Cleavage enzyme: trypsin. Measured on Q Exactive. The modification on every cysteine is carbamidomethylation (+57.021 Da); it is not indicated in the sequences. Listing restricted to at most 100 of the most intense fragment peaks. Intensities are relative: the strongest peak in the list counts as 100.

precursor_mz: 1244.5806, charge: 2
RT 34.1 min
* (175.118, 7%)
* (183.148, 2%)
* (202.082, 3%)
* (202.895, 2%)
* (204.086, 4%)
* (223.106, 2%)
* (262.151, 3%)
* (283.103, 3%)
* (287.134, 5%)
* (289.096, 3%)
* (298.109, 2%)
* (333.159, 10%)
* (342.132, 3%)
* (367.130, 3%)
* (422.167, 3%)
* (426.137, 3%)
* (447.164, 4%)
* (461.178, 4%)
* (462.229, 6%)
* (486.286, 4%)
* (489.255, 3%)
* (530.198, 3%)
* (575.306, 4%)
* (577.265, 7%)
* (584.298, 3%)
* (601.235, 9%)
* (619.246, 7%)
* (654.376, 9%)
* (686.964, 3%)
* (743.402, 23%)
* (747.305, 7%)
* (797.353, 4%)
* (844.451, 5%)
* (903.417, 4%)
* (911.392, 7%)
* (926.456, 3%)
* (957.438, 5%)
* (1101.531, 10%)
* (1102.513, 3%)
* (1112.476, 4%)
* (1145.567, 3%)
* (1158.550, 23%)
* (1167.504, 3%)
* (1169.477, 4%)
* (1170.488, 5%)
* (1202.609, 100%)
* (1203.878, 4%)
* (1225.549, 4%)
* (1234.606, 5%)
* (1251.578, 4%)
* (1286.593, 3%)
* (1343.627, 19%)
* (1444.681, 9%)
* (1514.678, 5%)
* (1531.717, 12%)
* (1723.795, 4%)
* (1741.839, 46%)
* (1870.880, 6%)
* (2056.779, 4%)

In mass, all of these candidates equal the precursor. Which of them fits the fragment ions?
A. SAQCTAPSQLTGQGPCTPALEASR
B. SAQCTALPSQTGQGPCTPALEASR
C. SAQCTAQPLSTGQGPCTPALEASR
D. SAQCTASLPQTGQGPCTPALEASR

C
A count of matched b and y ions gives 14 for A, 14 for B, 18 for C and 14 for D.

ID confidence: 99%
Annotated peaks: {"1741.84": "y(17)", "743.40": "y(7)", "1158.55": "y(11)", "1343.63": "y(13)", "1531.72": "y(15)", "1101.53": "y(10)", "1444.68": "y(14)", "601.24": "b(6)-H2O", "175.12": "y(1)", "747.31": "b(7)", "619.25": "b(6)", "462.23": "y(4)", "1514.68": "y(15)-NH3", "957.44": "b(9)", "844.45": "y(8)", "287.13": "b(3)", "447.16": "b(4)", "461.18": "int. AQCT", "575.31": "y(5)", "289.10": "int. QC", "1286.59": "y(12)", "584.30": "int. PLSTGQ", "926.46": "y(18)-H2O 2+", "262.15": "y(2)", "530.20": "b(5)-H2O"}